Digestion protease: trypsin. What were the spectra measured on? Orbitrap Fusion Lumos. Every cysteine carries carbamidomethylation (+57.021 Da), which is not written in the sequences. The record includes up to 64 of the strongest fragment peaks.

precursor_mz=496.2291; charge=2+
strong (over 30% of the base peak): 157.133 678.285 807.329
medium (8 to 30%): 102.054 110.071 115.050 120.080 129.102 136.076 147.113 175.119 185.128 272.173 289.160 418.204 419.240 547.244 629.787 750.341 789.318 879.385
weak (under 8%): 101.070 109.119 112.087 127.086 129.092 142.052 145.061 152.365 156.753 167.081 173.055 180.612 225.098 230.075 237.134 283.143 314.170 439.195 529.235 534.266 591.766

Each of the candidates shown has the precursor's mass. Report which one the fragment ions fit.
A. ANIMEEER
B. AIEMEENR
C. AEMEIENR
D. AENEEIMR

B
How many b and y ions match? 1 for A, 8 for B, 3 for C and 2 for D.

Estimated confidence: confident, 99%
Fragment matches: immonium E at 102.054 | immonium R-NH3 at 112.087 | a2+ at 157.133 | y1+ at 175.119 | b2+ at 185.128 | y2+ at 289.160 | b3+ at 314.170 | y3+ at 418.204 | y4-H2O+ at 529.235 | y4+ at 547.244 | y5+ at 678.285 | y6-H2O+ at 789.318 | y6+ at 807.329